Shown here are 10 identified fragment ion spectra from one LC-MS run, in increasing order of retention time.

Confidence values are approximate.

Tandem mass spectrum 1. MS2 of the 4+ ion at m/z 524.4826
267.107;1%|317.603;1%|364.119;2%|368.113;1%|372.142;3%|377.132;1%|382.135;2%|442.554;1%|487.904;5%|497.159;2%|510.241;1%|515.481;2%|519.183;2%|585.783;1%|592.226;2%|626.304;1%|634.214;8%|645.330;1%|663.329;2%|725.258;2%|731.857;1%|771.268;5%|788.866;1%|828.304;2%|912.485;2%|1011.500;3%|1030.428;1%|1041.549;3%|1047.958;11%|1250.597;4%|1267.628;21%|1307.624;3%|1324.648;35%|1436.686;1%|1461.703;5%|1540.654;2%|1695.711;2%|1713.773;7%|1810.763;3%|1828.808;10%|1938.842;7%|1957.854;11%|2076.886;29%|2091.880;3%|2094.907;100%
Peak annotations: y7 (912.485), y8 +E (1041.549), y9 2+ +E (585.783), y10 +P (1267.628), y11 +G (1324.648), y12 +H (1461.703), y12 3+ (487.904), y13 2+ +D (788.866), y14 +H (1713.773), y15 +D (1828.808), y16 +E (1957.854), b2 +HE (267.107), b3 +D (382.135), b4 +H (519.183), b5 +D (634.214), b5 2+ (317.603), b6 +H (771.268), b7 +G (828.304), b10 2+ +PEE (592.226), y5-NH3 (645.330), y10-NH3 (1250.597), y11-NH3 (1307.624), y15-H2O (1810.763), b3-H2O (364.119), b6-H2O 2+ (377.132), p 2+ (1047.958), p (2094.907), int(DHD) (368.113), int(EDHD) (497.159)
Sequence: HEDHDHGPEELHRHHRG [secure]
Molecular formula: C86H123N35O28
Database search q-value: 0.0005
Observed mass: 2093.901 Da
Order not shown by the fragments: L11-G17

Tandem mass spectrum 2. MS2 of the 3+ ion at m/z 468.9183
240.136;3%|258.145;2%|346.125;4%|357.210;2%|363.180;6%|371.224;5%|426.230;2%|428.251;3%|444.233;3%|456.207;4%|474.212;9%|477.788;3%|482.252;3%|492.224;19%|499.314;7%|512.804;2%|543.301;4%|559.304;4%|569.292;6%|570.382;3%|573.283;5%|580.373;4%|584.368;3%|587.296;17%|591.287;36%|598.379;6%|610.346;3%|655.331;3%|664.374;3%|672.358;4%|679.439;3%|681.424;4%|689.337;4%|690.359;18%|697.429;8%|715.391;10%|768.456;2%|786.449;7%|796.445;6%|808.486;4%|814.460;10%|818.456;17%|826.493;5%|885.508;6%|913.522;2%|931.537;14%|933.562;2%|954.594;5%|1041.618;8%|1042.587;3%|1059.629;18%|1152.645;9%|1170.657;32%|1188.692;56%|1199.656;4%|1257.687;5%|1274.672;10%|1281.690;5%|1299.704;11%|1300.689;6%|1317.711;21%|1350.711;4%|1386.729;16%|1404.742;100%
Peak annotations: y3 +KSE (363.180), y4 +E (492.224), y5 +V (591.287), y6 +V (690.359), y7 +K (818.456), y8 +I (931.537), y9 +K (1059.629), y10 +E (1188.692), y11 +E (1317.711), b3 +SEE (346.125), b4 +K (474.212), b5 +I (587.296), b6 +K (715.391), b7 +V (814.460), b8 +V (913.522), b10 +EK (1170.657), b11 +S (1257.687), y5-H2O (573.283), y6-H2O (672.358), y9-H2O (1041.618), y11-H2O (1299.704), y11-NH3 (1300.689), b4-H2O (456.207), b5-H2O (569.292), b7-H2O (796.445), b10-H2O (1152.645), a5 (559.304), p (1404.742), int(EK-H2O) (240.136), int(EK) (258.145), int(VEK) (357.210), int(EKI) (371.224), int(VEKS) (444.233), int(EKIK) (499.314)
Sequence: SEEKIKVVEKSE [secure]
Molecular formula: C60H105N15O23
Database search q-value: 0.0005
Observed mass: 1403.733 Da
Order not shown by the fragments: none

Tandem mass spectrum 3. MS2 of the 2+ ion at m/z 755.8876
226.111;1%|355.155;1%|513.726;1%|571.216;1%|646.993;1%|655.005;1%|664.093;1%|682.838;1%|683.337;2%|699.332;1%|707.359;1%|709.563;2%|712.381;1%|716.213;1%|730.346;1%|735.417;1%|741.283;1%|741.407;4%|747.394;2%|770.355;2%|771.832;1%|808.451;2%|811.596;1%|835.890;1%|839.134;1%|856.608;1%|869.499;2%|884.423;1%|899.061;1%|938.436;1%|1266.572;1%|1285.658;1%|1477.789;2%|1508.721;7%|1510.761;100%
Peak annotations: y7 (741.407), y8 +K (869.499), y12 (1285.658), y13 2+ +Q (707.359), b2 +PQ (226.111), b3 +E (355.155), b5 +SE (571.216), b7 +AK (770.355), b9 +PA (938.436), b13 2+ (682.838), p-NH3 2+ (747.394), p (1510.761)
Sequence: PQESEAKPAPTEVK [probable]
Molecular formula: C65H107N17O24
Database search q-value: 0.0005
Observed mass: 1509.761 Da
Order not shown by the fragments: S4-E5, P8-A9, P10-V13

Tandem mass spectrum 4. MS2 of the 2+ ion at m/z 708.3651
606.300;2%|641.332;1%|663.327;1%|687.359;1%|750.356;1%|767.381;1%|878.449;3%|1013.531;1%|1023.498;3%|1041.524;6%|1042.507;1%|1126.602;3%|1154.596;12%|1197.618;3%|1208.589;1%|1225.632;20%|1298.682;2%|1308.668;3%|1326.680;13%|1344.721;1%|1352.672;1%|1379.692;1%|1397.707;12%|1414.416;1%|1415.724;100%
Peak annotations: b5 (606.300), b6 +G (663.327), b7 +S (750.356), b8 +K (878.449), b9 +Y (1041.524), b10 +L (1154.596), b11 +A (1225.632), b12 +T (1326.680), b9-H2O (1023.498), b12-H2O (1308.668), a9 (1013.531), a10 (1126.602), a12 (1298.682), p (1415.724)
Sequence: PSQRHGSKYLATA [secure]
Molecular formula: C61H98N20O19
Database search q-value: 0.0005
Observed mass: 1414.716 Da
Order not shown by the fragments: P1-H5

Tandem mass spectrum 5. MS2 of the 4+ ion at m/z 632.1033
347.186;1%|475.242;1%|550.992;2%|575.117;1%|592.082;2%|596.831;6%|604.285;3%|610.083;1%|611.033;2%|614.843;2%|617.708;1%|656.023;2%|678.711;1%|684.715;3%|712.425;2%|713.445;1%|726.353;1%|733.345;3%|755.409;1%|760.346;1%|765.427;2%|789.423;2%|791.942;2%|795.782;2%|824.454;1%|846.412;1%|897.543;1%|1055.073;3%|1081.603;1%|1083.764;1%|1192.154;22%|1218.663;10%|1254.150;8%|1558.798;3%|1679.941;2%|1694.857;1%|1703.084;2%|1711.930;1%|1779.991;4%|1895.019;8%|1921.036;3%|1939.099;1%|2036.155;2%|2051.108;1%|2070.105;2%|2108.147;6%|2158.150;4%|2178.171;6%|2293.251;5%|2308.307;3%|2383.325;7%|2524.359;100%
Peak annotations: y3 +KEA (347.186), y5 +GA (475.242), y6 +E (604.285), y7 +E (733.345), y8 +L (846.412), y14 (1558.798), y20 (2158.150), y22 +PK (2383.325), y22 2+ (1192.154), b16 (1679.941), b19 +LEE (2051.108), b20 +G (2108.147), b23 2+ +AKE (1218.663), b21-NH3 2+ (1081.603)
Sequence: AAPKTAVSKLAKREEVLEEGAKEA [probable]
Molecular formula: C109H189N31O37
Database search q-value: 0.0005
Observed mass: 2524.384 Da
Order not shown by the fragments: P3-K4, T5-L10, A11-V16, K22-E23

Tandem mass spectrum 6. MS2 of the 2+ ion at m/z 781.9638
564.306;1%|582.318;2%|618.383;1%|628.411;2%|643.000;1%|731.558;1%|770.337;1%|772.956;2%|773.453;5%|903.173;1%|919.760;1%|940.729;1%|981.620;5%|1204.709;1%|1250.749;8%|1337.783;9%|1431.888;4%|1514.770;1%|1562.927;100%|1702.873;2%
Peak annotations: y5 (628.411), y8 +PKQ (981.620), y11 +PAT (1250.749), y12 +S (1337.783), b6 (582.318), b11 (1204.709), b6-H2O (564.306), p-H2O 2+ (772.956), p-NH3 2+ (773.453), p (1562.927)
Sequence: PKSPATPKQLRLIN [probable]
Molecular formula: C70H123N21O19
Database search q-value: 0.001
Observed mass: 1561.913 Da
Order not shown by the fragments: P1-K2, P4-T6, P7-Q9, L10-R11, L12-N14

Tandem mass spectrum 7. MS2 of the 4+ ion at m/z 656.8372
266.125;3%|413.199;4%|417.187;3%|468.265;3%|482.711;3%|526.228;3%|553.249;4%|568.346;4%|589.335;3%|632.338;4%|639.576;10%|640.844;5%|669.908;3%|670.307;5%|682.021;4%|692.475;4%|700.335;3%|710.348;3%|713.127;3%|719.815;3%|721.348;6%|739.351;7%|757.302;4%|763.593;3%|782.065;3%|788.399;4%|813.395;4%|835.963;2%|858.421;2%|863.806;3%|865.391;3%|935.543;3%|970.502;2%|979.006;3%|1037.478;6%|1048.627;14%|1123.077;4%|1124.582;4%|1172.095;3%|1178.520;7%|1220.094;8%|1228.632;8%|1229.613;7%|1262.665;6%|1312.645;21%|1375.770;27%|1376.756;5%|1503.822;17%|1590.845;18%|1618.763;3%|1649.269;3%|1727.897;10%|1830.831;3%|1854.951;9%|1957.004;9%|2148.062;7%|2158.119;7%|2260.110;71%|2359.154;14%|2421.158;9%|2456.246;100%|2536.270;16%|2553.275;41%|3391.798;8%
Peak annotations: y9 (1048.627), y10 2+ +E (589.335), y12 +PT (1375.770), y13 +Q (1503.822), y14 +S (1590.845), y15 +H (1727.897), y17 +TQ (1957.004), y17 2+ (979.006), y18 3+ +S (682.021), y20 +TD (2260.110), y21 +V (2359.154), y22 +P (2456.246), y22 2+ (1228.632), y23 +P (2553.275), y17-NH3 2+ (970.502), y22-NH3 2+ (1220.094), y23-NH3 (2536.270), int(QH) (266.125), int(PVTD) (413.199), y12 iso1 (1376.756)
Sequence: APPVTDSTQHSQPTEPLAPERPRI [secure]
Molecular formula: C113H182N34O38
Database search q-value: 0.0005
Observed mass: 2623.320 Da
Order not shown by the fragments: T5-D6, T8-Q9, P13-T14, P16-I24

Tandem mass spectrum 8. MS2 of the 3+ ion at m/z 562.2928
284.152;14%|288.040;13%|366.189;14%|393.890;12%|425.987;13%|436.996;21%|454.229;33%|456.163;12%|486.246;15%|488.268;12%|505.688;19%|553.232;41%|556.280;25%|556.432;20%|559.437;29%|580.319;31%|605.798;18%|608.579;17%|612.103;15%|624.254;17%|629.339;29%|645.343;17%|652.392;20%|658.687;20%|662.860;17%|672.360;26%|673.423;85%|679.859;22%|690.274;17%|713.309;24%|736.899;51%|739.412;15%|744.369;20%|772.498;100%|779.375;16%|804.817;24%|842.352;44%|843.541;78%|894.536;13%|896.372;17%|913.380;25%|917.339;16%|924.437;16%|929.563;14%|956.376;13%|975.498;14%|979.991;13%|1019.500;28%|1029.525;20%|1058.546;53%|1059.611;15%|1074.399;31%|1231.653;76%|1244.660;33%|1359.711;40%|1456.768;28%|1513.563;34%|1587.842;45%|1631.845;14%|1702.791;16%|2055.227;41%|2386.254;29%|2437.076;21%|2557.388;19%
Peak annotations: y6 (673.423), y7 +V (772.498), y8 +A (843.541), y10 +SE (1059.611), y12 +GD (1231.653), y13 +Q (1359.711), y14 2+ +I (736.899), y15 +D (1587.842), b4 (454.229), b7 +GDS (713.309), b8 +E (842.352), b9 +A (913.380), b9-NH3 (896.372), p-H2O 3+ (556.280)
Sequence: PDIQGDSEAVSVRKLA [secure]
Molecular formula: C71H121N21O26
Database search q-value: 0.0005
Observed mass: 1683.857 Da
Order not shown by the fragments: G5-D6, S11-A16

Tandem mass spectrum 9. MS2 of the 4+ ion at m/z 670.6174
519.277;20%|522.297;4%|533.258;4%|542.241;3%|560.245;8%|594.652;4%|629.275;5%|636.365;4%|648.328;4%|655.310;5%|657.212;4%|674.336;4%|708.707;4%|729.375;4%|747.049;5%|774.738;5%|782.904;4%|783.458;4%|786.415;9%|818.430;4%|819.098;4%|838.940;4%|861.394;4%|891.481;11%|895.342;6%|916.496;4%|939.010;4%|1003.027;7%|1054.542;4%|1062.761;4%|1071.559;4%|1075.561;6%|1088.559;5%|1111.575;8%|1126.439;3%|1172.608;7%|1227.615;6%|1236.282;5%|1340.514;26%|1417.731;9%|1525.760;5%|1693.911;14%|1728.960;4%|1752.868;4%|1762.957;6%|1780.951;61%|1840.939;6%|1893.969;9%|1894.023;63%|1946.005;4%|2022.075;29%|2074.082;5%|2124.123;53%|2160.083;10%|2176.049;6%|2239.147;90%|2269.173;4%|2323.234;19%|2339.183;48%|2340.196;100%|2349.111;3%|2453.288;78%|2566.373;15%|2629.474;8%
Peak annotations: y4 (519.277), y13 3+ (522.297), y14 +E (1693.911), y15 +S (1780.951), y16 +I (1894.023), y18 +TE (2124.123), y18 3+ (708.707), y19 +D (2239.147), y19 3+ (747.049), y20 +T (2340.196), y21 +I (2453.288), y21 3+ (818.430), y22 +I (2566.373), b7 (786.415), y14-NH3 2+ (838.940), y15-H2O (1762.957), y16-NH3 2+ (939.010), y17-H2O 2+ (1003.027), y19-NH3 2+ (1111.575)
Sequence: IIITDTEISEFDVKKSKNVPKQF [probable]
Molecular formula: C122H199N29O38
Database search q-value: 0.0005
Observed mass: 2678.440 Da
Order not shown by the fragments: T6-E7, F11-V19, P20-F23

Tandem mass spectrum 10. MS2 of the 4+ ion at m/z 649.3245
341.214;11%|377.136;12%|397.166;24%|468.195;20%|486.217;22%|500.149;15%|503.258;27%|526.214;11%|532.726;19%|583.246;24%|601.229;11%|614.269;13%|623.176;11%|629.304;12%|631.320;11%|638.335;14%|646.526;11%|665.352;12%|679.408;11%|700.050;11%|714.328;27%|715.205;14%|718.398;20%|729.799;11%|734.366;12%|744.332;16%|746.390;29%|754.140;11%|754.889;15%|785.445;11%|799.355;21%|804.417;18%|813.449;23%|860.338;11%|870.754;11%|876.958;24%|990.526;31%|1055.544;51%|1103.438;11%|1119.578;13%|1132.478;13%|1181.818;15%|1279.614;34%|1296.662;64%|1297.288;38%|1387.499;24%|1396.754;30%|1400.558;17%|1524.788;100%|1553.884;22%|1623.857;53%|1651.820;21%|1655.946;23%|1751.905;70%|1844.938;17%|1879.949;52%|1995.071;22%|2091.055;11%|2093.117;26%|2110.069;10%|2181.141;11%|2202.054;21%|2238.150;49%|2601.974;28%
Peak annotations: y6 (799.355), y8 +KK (1055.544), y10 +LQ (1296.662), y12 +EV (1524.788), y13 +V (1623.857), y14 +Q (1751.905), y16 3+ +LE (665.352), y19 3+ +GAD (746.390), b5 (486.217), b6 +D (601.229), b7 +L (714.328), y17-H2O (2091.055), b4-H2O (397.166), b5-H2O (468.195), int(VLQ) (341.214)
Sequence: EEVGADLEQVEVLQKKFDDFQK [probable]
Molecular formula: C115H180N28O40
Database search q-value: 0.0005
Observed mass: 2593.269 Da
Order not shown by the fragments: E1-V3, G4-A5, E11-V12, L13-Q14, F17-K22

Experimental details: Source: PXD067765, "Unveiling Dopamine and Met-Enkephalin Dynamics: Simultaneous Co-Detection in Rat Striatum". Species: Rattus norvegicus. Fast-scan cyclic voltammetry at carbon microelectrodes was used to co-detect dopamine and met-enkephalin release in rat striatal slices under electrical stimulation of varying parameters. Peptides released from slices were captured on C18 microbeads and analysed by mass spectrometry to validate the enkephalin signals. Experimental condition: material: striatal slice releasate; extract: C18 microbead capture. Sample preparation did not include digestion with a protease. The mass spectrometer used for acquisition was timsTOF Pro 2.